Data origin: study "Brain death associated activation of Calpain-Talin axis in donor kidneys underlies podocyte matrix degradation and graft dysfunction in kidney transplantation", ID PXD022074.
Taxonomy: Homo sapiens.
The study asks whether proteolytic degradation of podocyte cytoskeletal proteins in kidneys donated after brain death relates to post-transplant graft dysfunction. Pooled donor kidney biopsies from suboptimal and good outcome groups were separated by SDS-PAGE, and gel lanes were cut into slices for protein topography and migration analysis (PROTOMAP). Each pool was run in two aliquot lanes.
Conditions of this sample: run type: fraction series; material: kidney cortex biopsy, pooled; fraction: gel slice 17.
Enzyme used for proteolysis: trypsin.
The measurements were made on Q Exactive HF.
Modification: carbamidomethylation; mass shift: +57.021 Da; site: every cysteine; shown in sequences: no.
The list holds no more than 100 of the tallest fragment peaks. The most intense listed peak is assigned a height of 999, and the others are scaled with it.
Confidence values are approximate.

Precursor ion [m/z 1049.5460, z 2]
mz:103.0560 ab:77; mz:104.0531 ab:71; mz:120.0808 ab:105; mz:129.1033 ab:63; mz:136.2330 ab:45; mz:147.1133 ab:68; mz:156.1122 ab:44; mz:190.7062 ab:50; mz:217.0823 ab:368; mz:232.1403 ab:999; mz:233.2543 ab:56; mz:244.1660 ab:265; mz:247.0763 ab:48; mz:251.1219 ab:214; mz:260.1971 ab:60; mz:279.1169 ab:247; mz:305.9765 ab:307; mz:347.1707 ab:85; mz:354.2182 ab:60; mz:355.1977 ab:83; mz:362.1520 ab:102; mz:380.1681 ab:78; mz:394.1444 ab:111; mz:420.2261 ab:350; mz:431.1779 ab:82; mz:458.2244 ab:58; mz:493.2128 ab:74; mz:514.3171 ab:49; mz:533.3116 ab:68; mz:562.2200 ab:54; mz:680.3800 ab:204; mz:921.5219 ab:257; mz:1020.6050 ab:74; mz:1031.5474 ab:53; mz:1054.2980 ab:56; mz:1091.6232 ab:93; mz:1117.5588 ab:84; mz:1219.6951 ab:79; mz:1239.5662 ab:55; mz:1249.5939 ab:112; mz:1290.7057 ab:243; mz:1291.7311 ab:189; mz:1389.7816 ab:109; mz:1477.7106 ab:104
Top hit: SEVDMFVAQAVLQFLCLK
Confidence: 90%
Modified residues: only the fixed ones
Calculated monoisotopic mass: 2097.0639 Da
Precursor error: +6.5 ppm
Matched intensity: 42%
From protein: Golgi to ER traffic protein 4 homolog (GET4, Q7L5D6)
Position in protein: 190-207
Taxon: Homo sapiens
Observed mass: 2097.077 Da
Explained peaks: 104.05 imm M, 120.08 imm F, 129.10 y1-H2O, 147.11 y1, 217.08 b2, 260.20 y2, 394.14 internal DMF, 420.23 y3, 431.18 b4, 493.21 internal VDMF, 533.31 y4, 562.22 b5, 680.38 y5, 921.52 y7, 1020.61 y8, 1091.62 y9, 1219.70 y10, 1290.71 y11, 1389.78 y12